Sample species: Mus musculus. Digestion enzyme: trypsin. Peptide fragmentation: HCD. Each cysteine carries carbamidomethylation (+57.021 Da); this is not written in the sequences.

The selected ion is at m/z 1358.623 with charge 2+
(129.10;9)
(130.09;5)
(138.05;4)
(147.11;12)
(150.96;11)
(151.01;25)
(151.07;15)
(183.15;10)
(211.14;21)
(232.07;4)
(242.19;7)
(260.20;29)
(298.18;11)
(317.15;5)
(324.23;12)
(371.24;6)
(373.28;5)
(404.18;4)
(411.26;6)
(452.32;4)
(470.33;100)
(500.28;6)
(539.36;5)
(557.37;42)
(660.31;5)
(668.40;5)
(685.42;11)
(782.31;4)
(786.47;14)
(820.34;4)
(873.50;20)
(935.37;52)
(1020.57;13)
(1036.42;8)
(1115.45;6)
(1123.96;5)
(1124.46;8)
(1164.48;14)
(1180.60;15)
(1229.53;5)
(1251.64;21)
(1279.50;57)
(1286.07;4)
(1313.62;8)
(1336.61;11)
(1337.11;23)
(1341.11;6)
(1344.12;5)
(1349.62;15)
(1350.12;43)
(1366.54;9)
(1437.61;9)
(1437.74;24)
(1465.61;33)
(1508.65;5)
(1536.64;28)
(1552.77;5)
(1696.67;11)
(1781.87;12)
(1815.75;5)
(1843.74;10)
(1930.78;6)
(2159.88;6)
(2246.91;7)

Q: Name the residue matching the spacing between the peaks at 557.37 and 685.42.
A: Between the peaks lies a gap of 128.05, matching glutamine (Q), for which the residue mass is 128.06.

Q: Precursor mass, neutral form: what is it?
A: In daltons, 2715.231, from (m/z − 1.00728) × 2.

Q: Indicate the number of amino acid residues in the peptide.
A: 23 residues in total.

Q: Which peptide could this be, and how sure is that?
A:
- TLRECCDTQDSVACFSTQSPLLK: near certain

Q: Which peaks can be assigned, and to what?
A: 147.11 [y1+], 260.20 [y2+], 373.28 [y3+], 470.33 [y4+], 557.37 [y5+], 685.42 [y6+], 786.47 [y7+], 873.50 [y8+], 1020.57 [y9+], 1180.60 [y10+], 1251.64 [y11+], 1437.74 [y13+], 1552.77 [y14+], 1781.87 [y16+], 371.24 [b3+], 500.28 [b4+], 660.31 [b5+], 820.34 [b6+], 935.37 [b7+], 1036.42 [b8+], 1164.48 [b9+], 1279.50 [b10+], 1366.54 [b11+], 1465.61 [b12+], 1536.64 [b13+], 1696.67 [b14+], 1843.74 [b15+], 1930.78 [b16+], 2159.88 [b18+], 2246.91 [b19+], 1123.96 [b19++], 129.10 [y1-H2O+], 130.09 [y1-NH3+], 242.19 [y2-H2O+], 452.32 [y4-H2O+], 539.36 [y5-H2O+], 668.40 [y6-NH3+], 1115.45 [b19-NH3++], 1437.61 [a12+], 1508.65 [a13+], 1815.75 [a15+], 1349.62 [precursor-H2O++], 1350.12 [precursor-NH3++], 183.15 [int. PL-CO], 211.14 [int. PL], 232.07 [int. AC], 298.18 [int. SPL], 317.15 [int. STQ], 324.23 [int. PLL], 404.18 [int. STQS], 411.26 [int. SPLL], 1124.46 [b19++ 13C]

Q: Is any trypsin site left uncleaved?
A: Yes: after R3 (1 in all).

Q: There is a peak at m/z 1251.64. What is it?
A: Identity of m/z 1251.64: y11+ - the last 11 residues (ACFSTQSPLLK), charge 1+.

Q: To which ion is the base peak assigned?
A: The peak at m/z 470.33 belongs to y4+, i.e. the last 4 residues (PLLK), charge 1+.

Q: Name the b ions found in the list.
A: b3, b4, b5, b6, b7, b8, b9, b10, b11, b12, b13, b14, b15, b16, b18 and b19.